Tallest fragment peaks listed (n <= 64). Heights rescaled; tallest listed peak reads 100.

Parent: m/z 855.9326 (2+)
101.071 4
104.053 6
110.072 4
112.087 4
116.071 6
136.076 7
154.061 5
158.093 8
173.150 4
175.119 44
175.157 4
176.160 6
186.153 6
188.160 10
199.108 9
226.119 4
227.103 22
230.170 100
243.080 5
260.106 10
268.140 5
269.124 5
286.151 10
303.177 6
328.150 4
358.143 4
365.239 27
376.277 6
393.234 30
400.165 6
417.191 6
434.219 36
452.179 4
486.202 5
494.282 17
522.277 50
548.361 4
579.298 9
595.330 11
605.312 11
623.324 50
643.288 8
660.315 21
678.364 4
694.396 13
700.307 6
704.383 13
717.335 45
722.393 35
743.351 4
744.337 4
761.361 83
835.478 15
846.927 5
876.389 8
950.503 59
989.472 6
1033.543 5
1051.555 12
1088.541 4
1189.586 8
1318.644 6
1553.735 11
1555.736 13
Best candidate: (+229.16)-YETVLDTPEMQR, 99%
Molecular formula: C71[13C]4H120N17[15N]O25S | Calculated mass: 1709.8497 Da | Matched intensity: 82% | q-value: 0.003 | Measured neutral mass: 1709.851 Da
What each peak is:
175.119	y1
303.177	y2
434.219	y3
660.315	y5
761.361	y6
876.389	y7
989.472	y8
1088.541	y9
1189.586	y10
1318.644	y11
393.234	b1
522.277	b2
623.324	b3
722.393	b4
835.478	b5
950.503	b6
1051.555	b7
158.093	y1-NH3
286.151	y2-NH3
417.191	y3-NH3
643.288	y5-NH3
743.351	y6-H2O
744.337	y6-NH3
605.312	b3-H2O
704.383	b4-H2O
1033.543	b7-H2O
365.239	a1
494.282	a2
595.330	a3
694.396	a4
846.927	precursor-H2O 2+
199.108	internal TP
227.103	internal PE
260.106	internal MQ
328.150	internal TPE
358.143	internal PEM
486.202	internal PEMQ
101.071	immonium Q
104.053	immonium M
112.087	immonium R-NH3
136.076	immonium Y
230.170	tag ion

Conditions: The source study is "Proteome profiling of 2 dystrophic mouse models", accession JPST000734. Biological source: Mus musculus. Conditions of this sample: strain: C57BL/6 background; material: tibialis anterior muscle; health: mixed: healthy and Duchenne muscular dystrophy models; multiplexed genotypes: wild type, mdx, mdx52 (3 mice each); fraction: IEF fraction 22. Digestion protease: trypsin. The instrument in this experiment was Q Exactive; ions were fragmented by HCD.